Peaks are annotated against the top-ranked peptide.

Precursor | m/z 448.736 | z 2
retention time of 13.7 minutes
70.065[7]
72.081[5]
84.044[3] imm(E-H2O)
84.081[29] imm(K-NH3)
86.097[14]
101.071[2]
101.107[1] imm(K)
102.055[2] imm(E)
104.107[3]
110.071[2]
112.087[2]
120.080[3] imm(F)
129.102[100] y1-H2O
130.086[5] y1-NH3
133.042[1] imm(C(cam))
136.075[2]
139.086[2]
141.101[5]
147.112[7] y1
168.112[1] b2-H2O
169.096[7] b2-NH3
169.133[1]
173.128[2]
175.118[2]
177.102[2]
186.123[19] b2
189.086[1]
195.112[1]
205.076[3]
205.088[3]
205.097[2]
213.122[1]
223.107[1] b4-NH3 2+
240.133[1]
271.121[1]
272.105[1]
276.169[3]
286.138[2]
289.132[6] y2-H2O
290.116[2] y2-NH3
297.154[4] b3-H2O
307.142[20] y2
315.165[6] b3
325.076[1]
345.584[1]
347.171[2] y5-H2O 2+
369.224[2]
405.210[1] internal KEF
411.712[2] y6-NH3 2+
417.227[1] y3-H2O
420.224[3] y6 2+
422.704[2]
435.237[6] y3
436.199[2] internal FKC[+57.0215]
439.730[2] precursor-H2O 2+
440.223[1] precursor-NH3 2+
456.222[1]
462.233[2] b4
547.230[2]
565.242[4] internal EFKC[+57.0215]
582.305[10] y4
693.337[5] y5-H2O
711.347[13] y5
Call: GKEFKC[+57.0215]K, probability 99%
Mods: carbamidomethylation on C6 | Intensity explained: 77% | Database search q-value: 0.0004 | Precursor neutral mass: 895.457 Da | Order not shown by the fragments: none

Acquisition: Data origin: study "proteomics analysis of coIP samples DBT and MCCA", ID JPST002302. The sample was sourced from Mus musculus. Sample details: genotype: wild type; treatment: anti-DBT antibody pull-down. Cleaved with trypsin. The measurements used Q Exactive as the mass spectrometer and HCD for fragmentation.